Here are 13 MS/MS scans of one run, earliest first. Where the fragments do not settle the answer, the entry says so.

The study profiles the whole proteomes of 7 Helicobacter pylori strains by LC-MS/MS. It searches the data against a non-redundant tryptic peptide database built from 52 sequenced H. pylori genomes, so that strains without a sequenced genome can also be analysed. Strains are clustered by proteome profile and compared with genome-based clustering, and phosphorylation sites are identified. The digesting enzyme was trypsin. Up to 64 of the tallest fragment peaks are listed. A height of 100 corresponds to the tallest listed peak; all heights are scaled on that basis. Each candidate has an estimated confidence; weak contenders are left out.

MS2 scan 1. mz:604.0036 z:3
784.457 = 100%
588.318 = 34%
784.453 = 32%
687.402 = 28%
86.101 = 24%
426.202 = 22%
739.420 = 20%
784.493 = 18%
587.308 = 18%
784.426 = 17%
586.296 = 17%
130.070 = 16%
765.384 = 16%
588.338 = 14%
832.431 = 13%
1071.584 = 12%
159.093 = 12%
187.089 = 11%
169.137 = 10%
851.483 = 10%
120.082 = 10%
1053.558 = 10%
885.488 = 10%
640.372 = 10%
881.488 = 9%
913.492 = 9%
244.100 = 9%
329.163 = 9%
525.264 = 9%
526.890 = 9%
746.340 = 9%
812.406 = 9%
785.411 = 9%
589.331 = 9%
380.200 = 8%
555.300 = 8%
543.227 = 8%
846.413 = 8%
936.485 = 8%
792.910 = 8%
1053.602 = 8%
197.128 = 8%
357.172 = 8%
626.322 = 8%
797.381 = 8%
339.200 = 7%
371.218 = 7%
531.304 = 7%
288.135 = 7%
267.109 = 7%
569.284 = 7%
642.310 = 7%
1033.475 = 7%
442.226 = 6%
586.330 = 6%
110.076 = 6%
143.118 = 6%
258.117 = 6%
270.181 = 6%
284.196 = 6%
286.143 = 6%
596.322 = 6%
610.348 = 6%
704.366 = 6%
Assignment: IGIVN(+0.98)GLAWTPVGGDVLK
Match confidence: probable
Molecular formula: C84H136N20O24
Calculated monoisotopic mass: 1809.0036 Da
Mass error: -8.1 ppm
Taxon: Helicobacter pylori
Neutral mass: 1808.989 Da
Order taken from the database: I1-I3, V4-A8, G14-K18
Fragment ions: a2 (143.12); Imm-W (159.09); internal-GIV (270.18); b3 (284.20); internal-PVGGDV (525.26); y5 (531.30); y6 (588.34); y7 (687.40); y8 (784.46); y9 (885.49); y10-H2O (1053.56); y10 (1071.58)

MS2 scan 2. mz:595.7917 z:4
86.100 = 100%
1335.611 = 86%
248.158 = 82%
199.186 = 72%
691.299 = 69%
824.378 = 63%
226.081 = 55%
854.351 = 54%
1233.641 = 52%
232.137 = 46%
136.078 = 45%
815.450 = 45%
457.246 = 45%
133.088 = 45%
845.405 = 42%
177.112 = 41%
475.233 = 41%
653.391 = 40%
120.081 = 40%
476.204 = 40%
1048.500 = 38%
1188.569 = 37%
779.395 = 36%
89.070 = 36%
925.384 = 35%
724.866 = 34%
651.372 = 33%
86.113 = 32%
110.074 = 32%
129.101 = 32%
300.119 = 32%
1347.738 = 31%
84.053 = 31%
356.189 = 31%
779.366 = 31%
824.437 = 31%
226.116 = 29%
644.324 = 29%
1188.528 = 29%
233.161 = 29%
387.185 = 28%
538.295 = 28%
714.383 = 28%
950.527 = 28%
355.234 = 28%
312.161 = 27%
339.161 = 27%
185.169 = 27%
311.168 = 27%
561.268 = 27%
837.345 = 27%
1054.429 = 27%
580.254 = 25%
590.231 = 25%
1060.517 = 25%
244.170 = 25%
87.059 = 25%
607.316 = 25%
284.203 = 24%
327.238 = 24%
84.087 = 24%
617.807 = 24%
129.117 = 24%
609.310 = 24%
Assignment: LVAAINAVTSETGVEAYTDQN(+0.98)GR
Match confidence: probable
Molecular formula: C100H162N28O39
Calculated monoisotopic mass: 2379.1554 Da
Mass error: -7.4 ppm
Neutral mass: 2379.138 Da
Order taken from the database: L1-A4, I5-A7, V8-V14, T18-D19, Q20-N21, G22-R23
Fragment ions: Imm-Y (136.08); y2 (232.14); a4 (327.24); b4 (355.23); y4 (475.23); b7 (653.39); y6 (691.30); y7-NH3 (837.35); y7 (854.35); y8 (925.38); y9 (1054.43)

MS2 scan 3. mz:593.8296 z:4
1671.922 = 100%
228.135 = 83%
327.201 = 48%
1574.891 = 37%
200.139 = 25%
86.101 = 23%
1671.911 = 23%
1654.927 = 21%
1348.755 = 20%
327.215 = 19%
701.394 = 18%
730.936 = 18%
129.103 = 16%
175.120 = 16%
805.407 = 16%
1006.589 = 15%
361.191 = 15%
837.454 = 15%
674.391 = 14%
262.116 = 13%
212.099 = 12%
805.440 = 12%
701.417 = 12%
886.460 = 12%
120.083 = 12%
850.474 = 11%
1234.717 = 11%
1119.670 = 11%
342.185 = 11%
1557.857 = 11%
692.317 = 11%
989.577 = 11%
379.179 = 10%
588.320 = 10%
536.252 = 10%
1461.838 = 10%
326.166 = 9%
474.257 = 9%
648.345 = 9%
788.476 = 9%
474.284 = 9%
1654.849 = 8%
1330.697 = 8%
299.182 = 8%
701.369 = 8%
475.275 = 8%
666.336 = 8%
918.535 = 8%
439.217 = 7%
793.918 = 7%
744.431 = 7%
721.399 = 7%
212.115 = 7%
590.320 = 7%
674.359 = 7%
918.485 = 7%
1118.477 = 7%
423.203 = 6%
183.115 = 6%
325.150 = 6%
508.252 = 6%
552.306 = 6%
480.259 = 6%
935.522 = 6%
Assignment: (+57.02)-VAVFNLPNLNNLAITNYIRR
Match confidence: unlikely
Close rivals: (+57.02)-VAVFNLPNLNNLAITNYLRR (unlikely)
I/L variants: identical fragment masses.
Neutral mass: 2371.289 Da
Fragment ions (top candidate): Imm-F (120.08); a1 (129.10); y1 (175.12); a2 (200.14); b2 (228.14); b3 (327.20); internal-VFN (361.19); b5 (588.32); y11^2 (674.39); b6 (701.39); y5 (721.40); y12^2 (730.94); y6-NH3 (805.44); y7-NH3 (918.54); y8-NH3 (989.58); y8 (1006.59); y9 (1119.67); y11-NH3 (1330.70); b12-H2O (1348.76); y13-NH3 (1557.86); y13 (1574.89); y14-NH3 (1654.93); y14 (1671.92)

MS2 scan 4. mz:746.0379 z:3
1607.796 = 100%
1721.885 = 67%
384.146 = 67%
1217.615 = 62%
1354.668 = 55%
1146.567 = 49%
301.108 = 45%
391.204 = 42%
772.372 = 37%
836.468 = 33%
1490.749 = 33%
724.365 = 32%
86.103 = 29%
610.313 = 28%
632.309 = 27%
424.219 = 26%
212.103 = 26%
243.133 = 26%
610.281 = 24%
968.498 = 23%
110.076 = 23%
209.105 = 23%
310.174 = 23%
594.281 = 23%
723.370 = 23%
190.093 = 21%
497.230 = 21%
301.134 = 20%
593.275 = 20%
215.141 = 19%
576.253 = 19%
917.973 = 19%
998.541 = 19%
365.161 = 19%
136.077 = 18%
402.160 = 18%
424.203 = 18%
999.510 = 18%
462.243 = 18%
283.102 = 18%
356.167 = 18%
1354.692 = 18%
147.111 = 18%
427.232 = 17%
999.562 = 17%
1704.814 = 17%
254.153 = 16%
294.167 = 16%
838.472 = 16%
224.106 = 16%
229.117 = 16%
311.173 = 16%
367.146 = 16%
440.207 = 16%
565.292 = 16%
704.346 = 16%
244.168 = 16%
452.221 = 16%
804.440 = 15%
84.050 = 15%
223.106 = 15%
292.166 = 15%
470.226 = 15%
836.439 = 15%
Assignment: N(+0.98)GQTINPGVHAFYIIWNYK
Match confidence: probable
Molecular formula: C106H150N26O28
Calculated monoisotopic mass: 2235.1113 Da
Mass error: -8.7 ppm
Neutral mass: 2235.092 Da
Order taken from the database: N1-Q3, P7-V9, A11-F12, I15-W16
Fragment ions: Imm-Y (136.08); y1 (147.11); b3-H2O (283.10); y2-H2O (292.17); b3 (301.11); y2 (310.17); internal-HAF (356.17); b4-H2O (384.15); internal-PGVH (391.20); b4 (402.16); y3 (424.22); internal-PGVHA (462.24); b5-H2O (497.23); y8-NH3^2 (565.29); y4-NH3 (593.28); b12-H2O^2 (610.28); y5 (723.37); y6 (836.47); y15^2 (917.97); y16^2 (968.50); y7 (999.51); y9 (1217.62); y10 (1354.69); y13 (1607.80); y14-NH3 (1704.81); y14 (1721.89)

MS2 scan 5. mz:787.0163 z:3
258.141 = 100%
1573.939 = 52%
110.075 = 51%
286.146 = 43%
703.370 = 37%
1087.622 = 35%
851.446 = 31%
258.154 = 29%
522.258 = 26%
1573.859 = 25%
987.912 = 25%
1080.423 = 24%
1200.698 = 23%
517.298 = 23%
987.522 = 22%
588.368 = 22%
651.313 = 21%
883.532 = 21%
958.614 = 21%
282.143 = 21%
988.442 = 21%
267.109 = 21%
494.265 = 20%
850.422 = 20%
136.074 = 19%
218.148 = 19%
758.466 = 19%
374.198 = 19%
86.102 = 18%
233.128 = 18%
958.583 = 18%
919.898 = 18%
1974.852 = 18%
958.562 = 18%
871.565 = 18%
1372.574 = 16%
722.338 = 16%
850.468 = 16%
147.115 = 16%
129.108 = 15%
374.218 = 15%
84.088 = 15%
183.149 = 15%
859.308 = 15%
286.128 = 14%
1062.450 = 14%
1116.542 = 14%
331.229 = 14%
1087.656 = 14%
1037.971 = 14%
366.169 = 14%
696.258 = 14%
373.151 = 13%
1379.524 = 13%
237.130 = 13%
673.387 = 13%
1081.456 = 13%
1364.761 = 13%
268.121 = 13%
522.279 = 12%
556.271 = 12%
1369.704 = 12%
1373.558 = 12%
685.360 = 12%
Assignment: DLVH(+57.02)EANEDYEHFWGELAK
Match confidence: unlikely
Close rivals: (+57.02)-DLVHEANEDYEHFWGELAK (unlikely); D(+57.02)LVHEANEDYEHFWGELAK (unlikely)
Positional isomers that this scan does not fully resolve.
Neutral mass: 2358.027 Da
Fragment ions (top candidate): Imm-Y (136.07); y1 (147.12); y2 (218.15); y3 (331.23); internal-WGE (373.15); y8^2 (494.27); y5 (517.30); b4 (522.26); b5 (651.31); y6-H2O (685.36); y6 (703.37); b6 (722.34); y8 (987.52); b9-H2O (1062.45); y9 (1116.54); b11 (1372.57)

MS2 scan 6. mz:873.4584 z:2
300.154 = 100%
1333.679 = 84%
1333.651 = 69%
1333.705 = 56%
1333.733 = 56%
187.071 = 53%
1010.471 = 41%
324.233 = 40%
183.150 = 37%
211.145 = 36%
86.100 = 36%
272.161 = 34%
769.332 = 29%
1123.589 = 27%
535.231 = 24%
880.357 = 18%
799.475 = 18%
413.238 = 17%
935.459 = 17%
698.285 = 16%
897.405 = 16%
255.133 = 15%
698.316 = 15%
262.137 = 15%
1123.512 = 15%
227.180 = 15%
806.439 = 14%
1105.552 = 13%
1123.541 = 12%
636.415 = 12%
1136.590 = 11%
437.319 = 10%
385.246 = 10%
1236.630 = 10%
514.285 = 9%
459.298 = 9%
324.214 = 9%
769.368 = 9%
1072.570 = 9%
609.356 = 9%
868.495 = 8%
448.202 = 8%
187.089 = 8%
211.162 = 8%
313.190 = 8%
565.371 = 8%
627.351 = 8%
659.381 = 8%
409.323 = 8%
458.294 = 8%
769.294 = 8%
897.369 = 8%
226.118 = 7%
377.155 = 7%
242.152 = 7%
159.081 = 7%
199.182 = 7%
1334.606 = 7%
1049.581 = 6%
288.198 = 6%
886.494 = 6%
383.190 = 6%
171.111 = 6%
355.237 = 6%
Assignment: DALIPILIQAYSADDK
Match confidence: likely
Neutral mass: 1744.902 Da
Fragment ions: b2 (187.07); y2 (262.14); a3 (272.16); b3 (300.15); b4 (413.24); y4 (448.20); y5 (535.23); internal-PILIQ (565.37); y6 (698.29); y7 (769.33); y8-NH3 (880.36); y8 (897.41); y9 (1010.47); y10-H2O (1105.55); y10 (1123.54); y11 (1236.63); y12 (1333.71)

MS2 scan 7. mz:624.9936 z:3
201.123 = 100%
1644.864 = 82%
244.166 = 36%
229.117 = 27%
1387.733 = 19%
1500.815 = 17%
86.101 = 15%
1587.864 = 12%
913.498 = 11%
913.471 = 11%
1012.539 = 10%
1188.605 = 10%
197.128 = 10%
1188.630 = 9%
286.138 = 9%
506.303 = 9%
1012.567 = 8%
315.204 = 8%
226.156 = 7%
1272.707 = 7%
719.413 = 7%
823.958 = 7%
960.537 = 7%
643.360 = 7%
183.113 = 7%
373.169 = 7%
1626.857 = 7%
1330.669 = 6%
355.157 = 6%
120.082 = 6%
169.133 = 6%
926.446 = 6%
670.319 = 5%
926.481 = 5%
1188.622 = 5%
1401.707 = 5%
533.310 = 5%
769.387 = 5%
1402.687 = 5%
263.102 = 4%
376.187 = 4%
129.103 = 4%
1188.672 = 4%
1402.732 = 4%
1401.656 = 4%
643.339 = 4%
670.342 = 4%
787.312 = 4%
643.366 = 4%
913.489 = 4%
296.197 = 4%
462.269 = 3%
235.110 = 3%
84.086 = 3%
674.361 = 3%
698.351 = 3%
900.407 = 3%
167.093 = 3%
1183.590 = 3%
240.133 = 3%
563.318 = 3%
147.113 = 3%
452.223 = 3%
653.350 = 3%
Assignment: DLGSLDFIVH(+57.02)SVAFAPK
Match confidence: probable
Molecular formula: C87H133N21O25
Calculated monoisotopic mass: 1871.9781 Da
Mass error: -10.2 ppm
Taxon: Helicobacter pylori
Neutral mass: 1871.959 Da
Order taken from the database: D1-L2, S11-V12
Fragment ions: Imm-F (120.08); y1-H2O (129.10); y1 (147.11); a2 (201.12); y2-H2O (226.16); b2 (229.12); y2 (244.17); internal-DF (263.10); b3 (286.14); y3 (315.20); b4-H2O (355.16); b4 (373.17); internal-LDF (376.19); internal-H(+57.02)SVA (452.22); y4 (462.27); y5 (533.31); y10^2 (563.32); y7 (719.41); y8 (913.49); y9 (1012.57); y11 (1272.71); y12 (1387.73); y13 (1500.82); y14 (1587.86); y15-H2O (1626.86); y15 (1644.86)

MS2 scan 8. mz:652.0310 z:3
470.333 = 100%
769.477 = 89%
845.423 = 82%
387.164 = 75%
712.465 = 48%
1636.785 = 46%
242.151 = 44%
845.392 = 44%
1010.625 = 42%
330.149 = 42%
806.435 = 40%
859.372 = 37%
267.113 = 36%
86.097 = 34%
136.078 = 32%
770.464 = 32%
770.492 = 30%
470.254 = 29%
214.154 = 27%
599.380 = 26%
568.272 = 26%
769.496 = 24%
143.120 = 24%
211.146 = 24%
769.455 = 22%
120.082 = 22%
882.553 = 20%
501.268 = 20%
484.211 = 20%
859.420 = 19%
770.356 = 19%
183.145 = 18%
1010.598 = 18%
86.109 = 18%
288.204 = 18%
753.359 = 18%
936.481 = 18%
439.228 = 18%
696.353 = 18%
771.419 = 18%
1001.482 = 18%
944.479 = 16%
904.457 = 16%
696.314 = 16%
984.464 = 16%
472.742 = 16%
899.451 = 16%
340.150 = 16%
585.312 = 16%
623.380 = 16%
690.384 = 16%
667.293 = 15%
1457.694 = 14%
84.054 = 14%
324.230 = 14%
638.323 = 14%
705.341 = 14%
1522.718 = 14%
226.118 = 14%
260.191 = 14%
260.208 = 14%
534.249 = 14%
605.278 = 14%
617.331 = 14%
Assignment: (+57.02)-IALDFGNGVGALGLEPILK
Match confidence: likely
Neutral mass: 1953.071 Da
Fragment ions: Imm-L/I (86.10); Imm-F (120.08); a1 (143.12); a2 (214.15); b2 (242.15); internal-PIL (324.23); b4 (470.25); y4 (470.33); y5 (599.38); b5 (617.33); y6 (712.47); y7 (769.48); b8 (845.42); y8 (882.55); b9 (944.48); b10-NH3 (984.46); y10 (1010.63)

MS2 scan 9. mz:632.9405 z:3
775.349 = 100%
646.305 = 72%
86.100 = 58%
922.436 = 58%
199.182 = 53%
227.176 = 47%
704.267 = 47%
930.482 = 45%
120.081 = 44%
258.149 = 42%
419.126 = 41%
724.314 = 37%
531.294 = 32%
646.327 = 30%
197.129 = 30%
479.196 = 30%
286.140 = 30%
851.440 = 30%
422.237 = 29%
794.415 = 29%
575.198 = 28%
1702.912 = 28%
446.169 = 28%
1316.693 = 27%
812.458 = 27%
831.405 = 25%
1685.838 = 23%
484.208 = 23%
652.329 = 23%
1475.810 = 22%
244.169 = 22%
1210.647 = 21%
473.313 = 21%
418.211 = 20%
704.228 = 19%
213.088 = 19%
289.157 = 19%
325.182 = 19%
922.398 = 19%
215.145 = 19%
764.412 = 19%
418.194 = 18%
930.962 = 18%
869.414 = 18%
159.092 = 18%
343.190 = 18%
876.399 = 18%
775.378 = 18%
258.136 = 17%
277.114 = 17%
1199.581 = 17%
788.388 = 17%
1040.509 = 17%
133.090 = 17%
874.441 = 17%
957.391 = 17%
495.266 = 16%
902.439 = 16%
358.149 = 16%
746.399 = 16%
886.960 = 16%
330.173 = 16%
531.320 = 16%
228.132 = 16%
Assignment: (+57.02)-DLC(+57.02)EEISAFEDLENR
Match confidence: likely
Close rivals: D(+57.02)LC(+57.02)EEISAFEDLENR (unlikely)
Positional isomers that this scan does not fully resolve.
Neutral mass: 1895.800 Da
Fragment ions (top candidate): Imm-F (120.08); a2 (258.15); b2 (286.14); y2 (289.16); y3 (418.21); internal-C(+57.02)EE (419.13); b3 (446.17); y4 (531.29); y5 (646.31); b5 (704.27); y6 (775.35); y7 (922.44); b8-H2O (957.39)

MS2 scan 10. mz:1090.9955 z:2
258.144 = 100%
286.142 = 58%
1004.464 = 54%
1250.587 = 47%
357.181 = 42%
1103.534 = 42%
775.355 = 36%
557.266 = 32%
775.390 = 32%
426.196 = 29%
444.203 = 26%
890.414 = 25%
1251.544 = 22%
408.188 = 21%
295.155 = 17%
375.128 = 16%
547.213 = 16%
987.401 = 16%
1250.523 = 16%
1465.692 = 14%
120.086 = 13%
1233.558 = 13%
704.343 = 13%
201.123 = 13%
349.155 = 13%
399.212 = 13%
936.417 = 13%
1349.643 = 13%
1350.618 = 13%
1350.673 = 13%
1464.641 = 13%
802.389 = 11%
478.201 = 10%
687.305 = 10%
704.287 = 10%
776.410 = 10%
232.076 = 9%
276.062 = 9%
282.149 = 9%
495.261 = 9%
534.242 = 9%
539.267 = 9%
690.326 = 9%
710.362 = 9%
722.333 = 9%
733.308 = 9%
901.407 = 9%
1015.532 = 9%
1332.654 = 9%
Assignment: (+57.02)-DLASLC(+57.02)DVFVNDAFGTSHR
Match confidence: possible
Close rivals: D(+57.02)LASLC(+57.02)DVFVNDAFGTSHR (unlikely)
Positional isomers that this scan does not fully resolve.
Neutral mass: 2179.976 Da
Fragment ions (top candidate): internal-SL (201.12); a2 (258.14); b2 (286.14); y2-NH3 (295.16); b3 (357.18); y3 (399.21); b4-H2O (426.20); b4 (444.20); y5-H2O (539.27); y6 (704.34); y7 (775.39); y8 (890.41); y9 (1004.46); y10 (1103.53); y11-NH3 (1233.56); y11 (1250.59); y12-NH3 (1332.65); y12 (1349.64)

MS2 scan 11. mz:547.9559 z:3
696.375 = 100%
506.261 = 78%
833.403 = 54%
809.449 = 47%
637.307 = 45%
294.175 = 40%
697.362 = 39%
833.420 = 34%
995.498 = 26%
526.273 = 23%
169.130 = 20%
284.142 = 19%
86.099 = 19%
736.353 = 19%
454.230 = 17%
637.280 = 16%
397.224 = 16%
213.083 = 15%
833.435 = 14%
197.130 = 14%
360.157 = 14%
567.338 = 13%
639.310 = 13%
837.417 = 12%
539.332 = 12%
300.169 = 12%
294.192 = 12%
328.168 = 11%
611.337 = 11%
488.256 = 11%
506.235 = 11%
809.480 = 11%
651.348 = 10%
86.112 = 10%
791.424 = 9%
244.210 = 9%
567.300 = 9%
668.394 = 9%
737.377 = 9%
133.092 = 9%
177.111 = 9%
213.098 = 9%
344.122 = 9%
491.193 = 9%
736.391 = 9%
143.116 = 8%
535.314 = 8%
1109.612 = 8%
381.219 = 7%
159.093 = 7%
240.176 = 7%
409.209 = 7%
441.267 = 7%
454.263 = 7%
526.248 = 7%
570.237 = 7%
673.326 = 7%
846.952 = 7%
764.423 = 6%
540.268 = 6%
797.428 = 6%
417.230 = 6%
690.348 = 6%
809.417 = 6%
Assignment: (+57.02)-IPWIELPVMPDFK
Match confidence: likely
Neutral mass: 1640.846 Da
Fragment ions: a1 (143.12); Imm-W (159.09); internal-PVM (328.17); internal-PDF (360.16); internal-PWI (397.22); y3 (409.21); y4-H2O (488.26); internal-MPDF (491.19); y4 (506.26); a4 (539.33); b4 (567.34); y5 (637.31); b5 (696.38); y12^2 (736.39); b6 (809.45); y7 (833.42)

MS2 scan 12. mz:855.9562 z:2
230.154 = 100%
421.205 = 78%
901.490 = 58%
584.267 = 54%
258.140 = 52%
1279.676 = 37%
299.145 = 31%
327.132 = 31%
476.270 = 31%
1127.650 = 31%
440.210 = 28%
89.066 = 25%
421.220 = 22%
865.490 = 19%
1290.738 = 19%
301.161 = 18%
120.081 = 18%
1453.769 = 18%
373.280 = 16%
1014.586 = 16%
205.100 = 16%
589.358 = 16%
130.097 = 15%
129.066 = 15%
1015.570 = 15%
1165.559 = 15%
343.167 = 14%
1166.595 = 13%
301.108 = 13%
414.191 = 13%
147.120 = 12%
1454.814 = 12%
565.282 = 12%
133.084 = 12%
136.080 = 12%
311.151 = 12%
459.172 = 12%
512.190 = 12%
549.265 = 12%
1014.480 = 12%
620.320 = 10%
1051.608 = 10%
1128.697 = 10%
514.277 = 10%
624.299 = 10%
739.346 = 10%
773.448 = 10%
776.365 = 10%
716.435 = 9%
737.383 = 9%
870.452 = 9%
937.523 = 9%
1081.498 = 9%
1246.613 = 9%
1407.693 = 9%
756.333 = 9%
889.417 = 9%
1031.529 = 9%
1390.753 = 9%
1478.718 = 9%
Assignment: (+57.02)-SIYYLLGENLDLLK
Match confidence: possible
Neutral mass: 1709.898 Da
Fragment ions: a2 (230.15); b2 (258.14); y3 (373.28); b3 (421.21); b4 (584.27); y8 (901.49); y9 (1014.59); y10 (1127.65); y11 (1290.74); y12 (1453.77)

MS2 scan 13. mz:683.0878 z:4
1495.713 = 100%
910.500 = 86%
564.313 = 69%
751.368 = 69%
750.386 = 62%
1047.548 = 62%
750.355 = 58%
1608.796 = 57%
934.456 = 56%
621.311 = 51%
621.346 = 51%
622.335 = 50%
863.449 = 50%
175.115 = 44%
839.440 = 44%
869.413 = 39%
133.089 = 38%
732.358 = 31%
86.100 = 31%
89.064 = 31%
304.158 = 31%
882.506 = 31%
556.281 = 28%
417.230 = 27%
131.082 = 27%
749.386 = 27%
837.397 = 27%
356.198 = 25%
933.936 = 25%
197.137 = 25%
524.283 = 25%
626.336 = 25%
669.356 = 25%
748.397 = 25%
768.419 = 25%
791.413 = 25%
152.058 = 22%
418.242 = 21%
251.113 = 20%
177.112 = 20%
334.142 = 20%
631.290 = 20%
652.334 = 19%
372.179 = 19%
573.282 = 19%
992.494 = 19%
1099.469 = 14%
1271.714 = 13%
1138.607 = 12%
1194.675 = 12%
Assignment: (+57.02)-IRDNIVAAHFGEDLEEIEGFLER
Match confidence: likely
Close rivals: IRD(+57.02)NIVAAHFGEDLEEIEGFLER (unlikely)
Positional isomers that this scan does not fully resolve.
Neutral mass: 2728.322 Da
Fragment ions (top candidate): y1 (175.12); y2 (304.16); b9^2 (524.28); b4 (556.28); y4 (564.31); y5 (621.35); b11^2 (626.34); b5-NH3 (652.33); b5 (669.36); y6-H2O (732.36); y6 (750.39); b6 (768.42); y7 (863.45); b15^2 (869.41); a8 (882.51); b8 (910.50); b16^2 (933.94); y8 (992.49); b9 (1047.55); b13 (1495.71); b14 (1608.80)